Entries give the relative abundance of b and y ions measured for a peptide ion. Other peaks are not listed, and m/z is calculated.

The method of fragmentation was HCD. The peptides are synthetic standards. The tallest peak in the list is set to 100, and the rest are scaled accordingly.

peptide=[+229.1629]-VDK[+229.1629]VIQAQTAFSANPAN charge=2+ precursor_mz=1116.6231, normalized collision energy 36
```
(301.151 100) = y3;
(756.961 91) = b10++;
(721.443 82) = b9++;
(670.919 76) = b8++;
(830.495 47) = b11++;
(900.592 37) = b4;
(874.011 30) = b12++;
(444.266 29) = b2;
(1013.676 27) = b5;
(1141.734 26) = b6;
(801.523 22) = b3;
(966.551 21) = b14++;
(204.098 18) = y2;
(415.194 14) = y4;
(1212.772 14) = b7;
(1340.830 11) = b8;
(329.239 8) = b1;
(909.530 8) = b13++;
(133.061 6) = y1;
(1441.878 4) = b9;
(720.331 3) = y7;
(1512.915 3) = b10;
(573.263 1) = y6
```

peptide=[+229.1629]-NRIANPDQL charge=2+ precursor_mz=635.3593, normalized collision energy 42
```
(505.783 100) = b7++;
(399.743 23) = b5++;
(798.478 17) = b5;
(448.269 13) = b6++;
(1010.558 10) = b7;
(569.812 8) = b8++;
(500.314 7) = b2;
(684.435 6) = b4;
(342.721 5) = b4++;
(472.240 5) = y4;
(132.102 4) = y1;
(260.160 3) = y2;
(344.213 3) = b1;
(613.398 3) = b3;
(375.187 1) = y3
```

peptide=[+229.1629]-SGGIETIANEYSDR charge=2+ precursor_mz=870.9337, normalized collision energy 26
```
(175.119 100) = y1;
(1566.749 58) = b13;
(540.241 38) = y4;
(1201.626 37) = b10;
(673.372 35) = b5;
(887.504 35) = b7;
(1068.496 28) = y9;
(544.329 25) = b4;
(1197.538 25) = y10;
(317.202 24) = b1;
(854.364 23) = y7;
(774.419 22) = b6;
(958.541 22) = b8;
(1424.665 20) = y13;
(967.448 12) = y8;
(1364.690 12) = b11;
(1072.584 11) = b9;
(374.224 9) = b2;
(783.327 9) = y6;
(431.245 8) = b3;
(377.178 6) = y3;
(1310.622 5) = y11;
(290.146 4) = y2;
(669.284 4) = y5
```

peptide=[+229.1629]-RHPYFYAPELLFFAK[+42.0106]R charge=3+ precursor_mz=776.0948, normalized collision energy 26
```
(582.811 100) = b7++;
(1162.662 66) = y9;
(695.859 41) = b9++;
(710.398 41) = y5;
(547.293 39) = b6++;
(752.401 34) = b10++;
(808.943 26) = b11++;
(823.482 25) = y6;
(581.835 24) = y9++;
(465.761 22) = b5++;
(563.330 17) = y4;
(936.567 17) = y7;
(882.477 13) = b12++;
(175.119 11) = y1;
(1233.699 10) = y10;
(392.227 9) = b4++;
(1065.609 9) = y8;
(386.271 7) = b1
```